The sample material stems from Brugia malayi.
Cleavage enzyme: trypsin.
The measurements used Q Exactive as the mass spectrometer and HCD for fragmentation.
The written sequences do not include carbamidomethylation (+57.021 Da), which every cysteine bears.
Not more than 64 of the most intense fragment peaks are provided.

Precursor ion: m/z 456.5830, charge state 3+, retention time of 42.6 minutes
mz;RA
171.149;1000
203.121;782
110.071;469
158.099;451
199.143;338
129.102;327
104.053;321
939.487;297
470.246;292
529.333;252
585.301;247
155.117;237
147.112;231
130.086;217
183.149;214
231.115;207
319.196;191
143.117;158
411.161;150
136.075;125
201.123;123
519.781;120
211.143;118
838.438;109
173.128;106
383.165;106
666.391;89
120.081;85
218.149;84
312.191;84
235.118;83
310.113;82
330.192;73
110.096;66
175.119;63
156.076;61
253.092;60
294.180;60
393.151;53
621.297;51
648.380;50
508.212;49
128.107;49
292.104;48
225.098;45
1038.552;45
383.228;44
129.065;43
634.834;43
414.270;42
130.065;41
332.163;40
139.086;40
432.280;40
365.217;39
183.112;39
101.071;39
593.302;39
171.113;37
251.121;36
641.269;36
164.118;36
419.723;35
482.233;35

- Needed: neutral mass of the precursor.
  1366.727 Da, from (m/z − 1.00728) × 3.

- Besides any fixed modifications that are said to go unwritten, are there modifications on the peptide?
  No modifications to list.

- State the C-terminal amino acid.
  Lysine [K].

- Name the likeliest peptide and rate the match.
  - VVMVTGDHPITAK, 99%

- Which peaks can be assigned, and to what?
  104.053 [Imm-M] | 110.071 [Imm-H] | 129.102 [y1-H2O] | 130.086 [y1-NH3] | 147.112 [y1] | 171.149 [a2] | 183.149 [internal PI-CO] | 199.143 [b2] | 201.123 [y2-NH3] | 203.121 [internal VM-CO] | 211.143 [internal PI] | 218.149 [y2] | 225.098 [internal DH-CO] | 231.115 [internal VM] | 235.118 [internal HP] | 253.092 [internal DH] | 294.180 [internal PIT-H2O] | 310.113 [internal GDH] | 312.191 [internal PIT] | 319.196 [y3] | 332.163 [internal MVT] | 383.228 [internal PITA] | 411.161 [internal TGDH] | 414.270 [y4-H2O] | 419.723 [y8^2] | 432.280 [y4] | 470.246 [y9^2] | 519.781 [y10^2] | 529.333 [y5] | 585.301 [y11^2] | 634.834 [y12^2] | 648.380 [y6-H2O] | 666.391 [y6] | 838.438 [y8] | 939.487 [y9] | 1038.552 [y10]

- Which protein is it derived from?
  Sodium/potassium-transporting ATPase subunit alpha (bma-eat-6, A0A0K0J331), residues 602 to 614.

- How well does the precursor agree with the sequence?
  The deviation from the calculated m/z of 456.5832 is -0.5 ppm.

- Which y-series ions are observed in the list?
  y1, y2, y3, y4, y5, y6, y8, y9, y10, y11 and y12.